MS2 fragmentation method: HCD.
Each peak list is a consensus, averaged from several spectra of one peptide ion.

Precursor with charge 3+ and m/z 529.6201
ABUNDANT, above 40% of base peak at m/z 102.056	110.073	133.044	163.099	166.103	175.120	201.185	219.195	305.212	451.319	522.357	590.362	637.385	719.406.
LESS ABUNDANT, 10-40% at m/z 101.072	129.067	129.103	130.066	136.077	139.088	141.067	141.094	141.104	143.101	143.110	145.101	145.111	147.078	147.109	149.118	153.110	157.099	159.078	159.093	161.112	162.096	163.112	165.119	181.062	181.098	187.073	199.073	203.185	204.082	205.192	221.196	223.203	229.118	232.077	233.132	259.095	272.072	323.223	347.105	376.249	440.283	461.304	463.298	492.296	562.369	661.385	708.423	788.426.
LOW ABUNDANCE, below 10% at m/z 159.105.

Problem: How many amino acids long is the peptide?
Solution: It has 8 residues.

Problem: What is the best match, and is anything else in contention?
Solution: (itraq8)-WVEC(cam)ADAK(itraq8)
How sure: 99%

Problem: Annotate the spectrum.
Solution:
* 102.056 = imm(E)
* 133.044 = imm(C(cam))
* 159.093 = imm(W)
* 305.212 = intact tag
* 347.105 = internal C(cam)AD
* 451.319 = y1
* 463.298 = a1
* 522.357 = y2
* 562.369 = a2
* 590.362 = b2
* 637.385 = y3
* 708.423 = y4
* 719.406 = b3